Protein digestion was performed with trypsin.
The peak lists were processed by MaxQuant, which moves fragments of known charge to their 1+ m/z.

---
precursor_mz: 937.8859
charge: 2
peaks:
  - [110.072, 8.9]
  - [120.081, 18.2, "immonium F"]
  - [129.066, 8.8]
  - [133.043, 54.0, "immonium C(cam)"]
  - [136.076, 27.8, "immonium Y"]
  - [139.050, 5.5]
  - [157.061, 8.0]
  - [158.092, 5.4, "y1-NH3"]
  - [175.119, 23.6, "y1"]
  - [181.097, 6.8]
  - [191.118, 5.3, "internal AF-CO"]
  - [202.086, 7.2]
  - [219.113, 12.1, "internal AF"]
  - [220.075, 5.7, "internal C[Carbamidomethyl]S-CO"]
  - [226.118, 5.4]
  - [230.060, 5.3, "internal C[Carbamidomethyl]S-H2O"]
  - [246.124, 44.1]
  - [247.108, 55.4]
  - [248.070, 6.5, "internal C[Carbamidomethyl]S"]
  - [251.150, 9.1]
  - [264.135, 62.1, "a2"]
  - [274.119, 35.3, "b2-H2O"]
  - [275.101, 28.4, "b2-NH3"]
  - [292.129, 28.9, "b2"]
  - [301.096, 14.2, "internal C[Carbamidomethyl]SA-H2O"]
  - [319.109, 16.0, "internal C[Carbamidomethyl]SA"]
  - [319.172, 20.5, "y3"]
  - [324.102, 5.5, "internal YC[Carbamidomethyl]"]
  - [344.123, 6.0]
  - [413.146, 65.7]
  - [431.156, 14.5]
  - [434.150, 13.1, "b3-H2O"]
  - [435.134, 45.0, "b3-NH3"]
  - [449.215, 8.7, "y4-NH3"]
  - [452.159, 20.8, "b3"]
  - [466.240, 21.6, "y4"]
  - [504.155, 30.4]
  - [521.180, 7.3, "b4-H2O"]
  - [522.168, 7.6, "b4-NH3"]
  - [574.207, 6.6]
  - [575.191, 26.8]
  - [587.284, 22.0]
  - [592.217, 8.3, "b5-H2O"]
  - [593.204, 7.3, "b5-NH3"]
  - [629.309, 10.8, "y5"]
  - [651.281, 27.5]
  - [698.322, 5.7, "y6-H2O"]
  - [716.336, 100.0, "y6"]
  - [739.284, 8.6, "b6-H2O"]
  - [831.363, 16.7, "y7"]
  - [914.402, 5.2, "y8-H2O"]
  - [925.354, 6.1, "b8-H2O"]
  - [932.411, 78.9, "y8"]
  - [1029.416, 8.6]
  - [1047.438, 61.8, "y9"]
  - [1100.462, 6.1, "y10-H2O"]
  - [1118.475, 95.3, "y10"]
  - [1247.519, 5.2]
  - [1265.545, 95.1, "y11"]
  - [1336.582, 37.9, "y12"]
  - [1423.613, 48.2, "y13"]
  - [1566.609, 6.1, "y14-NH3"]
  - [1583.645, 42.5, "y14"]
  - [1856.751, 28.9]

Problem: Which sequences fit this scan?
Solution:
  QYC[Carbamidomethyl]SAFADTDSYFGSR (confidence 99%)

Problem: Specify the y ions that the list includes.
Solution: y1, y3, y4, y5, y6, y7, y8, y9, y10, y11, y12, y13 and y14.

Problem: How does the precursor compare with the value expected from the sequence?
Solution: Calculation gives m/z 937.8861, hence an error of -0.3 ppm.

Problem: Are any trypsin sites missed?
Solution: The peptide contains none.

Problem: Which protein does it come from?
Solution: SFRICE_012399 (LOC118273402, A0A2H1WWZ0, Spodoptera frugiperda), residues 490 to 505 (shared; other genes: 1).